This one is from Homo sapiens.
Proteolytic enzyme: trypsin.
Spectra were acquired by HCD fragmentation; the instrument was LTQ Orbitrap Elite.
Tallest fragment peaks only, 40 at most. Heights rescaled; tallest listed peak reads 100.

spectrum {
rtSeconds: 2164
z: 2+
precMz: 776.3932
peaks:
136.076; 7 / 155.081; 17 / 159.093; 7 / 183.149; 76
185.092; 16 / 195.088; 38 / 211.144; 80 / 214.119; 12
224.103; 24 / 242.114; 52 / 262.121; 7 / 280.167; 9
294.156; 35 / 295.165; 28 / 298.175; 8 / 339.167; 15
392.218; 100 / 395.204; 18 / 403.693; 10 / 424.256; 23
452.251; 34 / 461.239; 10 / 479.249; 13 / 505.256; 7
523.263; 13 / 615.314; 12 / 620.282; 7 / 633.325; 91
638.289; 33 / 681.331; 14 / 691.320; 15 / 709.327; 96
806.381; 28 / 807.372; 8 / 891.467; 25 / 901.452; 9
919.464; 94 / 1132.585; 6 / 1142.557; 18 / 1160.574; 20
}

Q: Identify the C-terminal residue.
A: That is tyrosine (Y).

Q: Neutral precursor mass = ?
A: The value is 1550.772 Da, the product of (m/z − 1.00728) and 2.

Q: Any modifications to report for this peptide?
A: Negative.

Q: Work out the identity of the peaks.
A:
y3: 392.218
b7: 709.327
b9: 919.464
y6: 633.325
internal PI: 211.144
internal PI-CO: 183.149
internal PGS: 242.114
b2: 195.088
b3: 294.156
internal PIPGS: 452.251
b6: 638.289
b8: 806.381
y2: 295.165
a9: 891.467
internal PGS-H2O: 224.103
b12: 1160.574
b12-H2O: 1142.557
b4: 395.204
internal PG: 155.081
internal SP: 185.092
internal PGSP: 339.167
b7-H2O: 691.320
a7: 681.331
y4: 479.249
b5: 523.263
y6-H2O: 615.314
b8^2: 403.693
y4-H2O: 461.239
b9-H2O: 901.452
internal SPL-H2O: 280.167
internal SPL: 298.175
b6-H2O: 620.282
b5-H2O: 505.256
Y immonium: 136.076

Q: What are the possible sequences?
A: GHVTQDAPIPGSPLY
Confidence in the match: confident, 99%

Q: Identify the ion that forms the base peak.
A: At m/z 392.218 the ion is y3, which denotes the last 3 residues (PLY), charge 1+.